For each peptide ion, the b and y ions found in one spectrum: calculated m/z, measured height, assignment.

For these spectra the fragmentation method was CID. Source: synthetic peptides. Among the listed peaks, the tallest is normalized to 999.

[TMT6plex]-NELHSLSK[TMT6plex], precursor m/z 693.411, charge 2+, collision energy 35
[344.213,40] = b(1)
[376.276,440] = y(1)
[457.287,10] = y(6)²⁺
[462.261,60] = b(6)²⁺
[463.308,999] = y(2)
[473.256,190] = b(2)
[505.777,20] = b(7)²⁺
[521.808,20] = y(7)²⁺
[576.392,859] = y(3)
[586.340,180] = b(3)
[663.424,220] = y(4)
[723.399,90] = b(4)
[800.483,180] = y(5)
[810.431,809] = b(5)
[913.567,100] = y(6)
[923.515,509] = b(6)
[1010.547,190] = b(7)
[1042.609,30] = y(7)

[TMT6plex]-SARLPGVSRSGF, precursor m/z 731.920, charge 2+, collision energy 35
[317.202,66] = b(1)
[388.239,53] = b(2)
[406.253,26] = b(6)²⁺
[455.787,26] = b(7)²⁺
[466.241,39] = y(4)
[499.303,53] = b(8)²⁺
[538.304,26] = y(10)²⁺
[544.340,315] = b(3)
[553.273,53] = y(5)
[573.823,92] = y(11)²⁺
[577.354,276] = b(9)²⁺
[620.870,79] = b(10)²⁺
[649.381,999] = b(11)²⁺
[652.341,39] = y(6)
[657.424,184] = b(4)
[709.363,526] = y(7)
[754.477,13] = b(5)
[806.416,513] = y(8)
[811.499,26] = b(6)
[910.567,79] = b(7)
[919.500,342] = y(9)
[997.599,53] = b(8)
[1075.601,13] = y(10)

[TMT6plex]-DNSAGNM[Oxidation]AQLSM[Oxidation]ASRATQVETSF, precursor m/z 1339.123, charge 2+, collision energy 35
[617.309,333] = b(4)
[788.374,666] = b(6)
[984.459,666] = b(17)²⁺
[1048.489,333] = b(18)²⁺
[1066.491,666] = y(20)²⁺
[1125.553,333] = y(10)
[1134.505,333] = b(9)
[1162.544,999] = b(20)²⁺
[1196.591,333] = y(11)
[1213.068,333] = b(21)²⁺
[1247.589,999] = b(10)
[1430.658,333] = y(13)

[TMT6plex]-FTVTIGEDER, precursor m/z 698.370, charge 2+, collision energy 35
[304.162,999] = y(2)
[377.239,120] = b(1)
[419.188,60] = y(3)
[478.286,90] = b(2)
[577.355,100] = b(3)
[605.253,60] = y(5)
[678.402,180] = b(4)
[718.337,30] = y(6)
[791.486,90] = b(5)
[819.384,70] = y(7)
[848.508,30] = b(6)
[918.453,40] = y(8)
[977.551,70] = b(7)
[1019.500,60] = y(9)
[1092.578,340] = b(8)
[1221.620,40] = b(9)

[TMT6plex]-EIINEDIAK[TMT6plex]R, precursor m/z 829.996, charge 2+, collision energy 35
[359.213,310] = b(1)
[416.266,10] = y(5)²⁺
[472.297,290] = b(2)
[532.377,40] = y(2)
[537.809,20] = y(7)²⁺
[585.381,210] = b(3)
[594.351,30] = y(8)²⁺
[603.414,80] = y(3)
[650.893,290] = y(9)²⁺
[699.424,230] = b(4)
[716.498,969] = y(4)
[742.940,220] = b(9)²⁺
[831.525,60] = y(5)
[943.493,999] = b(6)
[960.568,80] = y(6)
[1056.578,90] = b(7)
[1074.610,270] = y(7)
[1127.615,80] = b(8)
[1187.695,250] = y(8)
[1300.779,180] = y(9)
[1484.872,180] = b(9)

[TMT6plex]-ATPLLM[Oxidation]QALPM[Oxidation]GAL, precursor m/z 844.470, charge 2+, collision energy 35
[402.255,30] = b(2)
[504.249,589] = y(5)
[612.392,20] = b(4)
[617.333,100] = y(6)
[688.370,10] = y(7)
[725.476,50] = b(5)
[816.428,50] = y(8)
[872.511,40] = b(6)
[963.464,30] = y(9)
[1000.570,30] = b(7)
[1071.607,110] = b(8)
[1076.548,20] = y(10)
[1184.691,999] = b(9)
[1286.685,30] = y(12)

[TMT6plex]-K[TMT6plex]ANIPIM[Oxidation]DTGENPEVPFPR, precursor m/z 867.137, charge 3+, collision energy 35
[372.706,105] = y(6)²⁺
[386.758,421] = b(3)²⁺
[443.300,631] = b(4)²⁺
[491.826,158] = b(5)²⁺
[516.293,999] = y(4)
[548.368,421] = b(6)²⁺
[587.428,105] = b(1)
[615.361,631] = y(5)
[621.886,263] = b(7)²⁺
[679.399,526] = b(8)²⁺
[729.923,315] = b(9)²⁺
[744.404,105] = y(6)
[758.434,158] = b(10)²⁺
[772.508,263] = b(3)
[822.955,315] = b(11)²⁺
[841.457,894] = y(7)
[879.977,315] = b(12)²⁺
[885.592,631] = b(4)
[955.500,315] = y(8)
[993.024,736] = b(14)²⁺
[1042.559,789] = b(15)²⁺
[1084.542,105] = y(9)
[1095.729,105] = b(6)
[1141.564,315] = y(10)
[1164.619,105] = b(17)²⁺
[1213.146,53] = b(18)²⁺
[1242.611,315] = y(11)
[1357.791,210] = b(8)
[1504.674,105] = y(13)
[1714.811,105] = y(15)

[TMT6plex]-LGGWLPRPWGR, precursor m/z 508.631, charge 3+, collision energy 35
[175.119,94] = y(1)
[232.140,38] = y(2)
[258.140,38] = y(4)²⁺
[343.254,132] = b(1)
[384.717,207] = y(6)²⁺
[400.276,57] = b(2)
[418.220,38] = y(3)
[441.259,57] = y(7)²⁺
[457.297,245] = b(3)
[515.273,509] = y(4)
[534.299,19] = y(8)²⁺
[562.809,57] = y(9)²⁺
[591.320,565] = y(10)²⁺
[643.377,999] = b(4)
[646.877,132] = b(9)²⁺
[675.388,415] = b(10)²⁺
[756.461,509] = b(5)
[768.426,57] = y(6)

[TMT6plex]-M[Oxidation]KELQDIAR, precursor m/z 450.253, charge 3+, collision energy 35
[175.119,100] = y(1)
[246.156,140] = y(2)
[253.154,220] = b(2)²⁺
[301.666,40] = y(5)²⁺
[317.675,919] = b(3)²⁺
[358.208,110] = y(6)²⁺
[359.240,170] = y(3)
[374.217,799] = b(4)²⁺
[377.206,30] = b(1)
[422.730,270] = y(7)²⁺
[438.247,410] = b(5)²⁺
[474.267,579] = y(4)
[486.777,30] = y(8)²⁺
[495.760,180] = b(6)²⁺
[505.301,320] = b(2)
[552.302,80] = b(7)²⁺
[587.821,130] = b(8)²⁺
[602.326,999] = y(5)
[634.343,210] = b(3)
[715.410,250] = y(6)
[747.427,50] = b(4)
[844.452,60] = y(7)

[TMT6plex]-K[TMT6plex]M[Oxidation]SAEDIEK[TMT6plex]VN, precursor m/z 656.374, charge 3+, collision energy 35
[511.291,400] = b(5)²⁺
[568.805,999] = b(6)²⁺
[589.387,200] = y(3)
[625.347,400] = b(7)²⁺
[689.868,400] = b(8)²⁺
[718.430,200] = y(4)
[831.514,599] = y(5)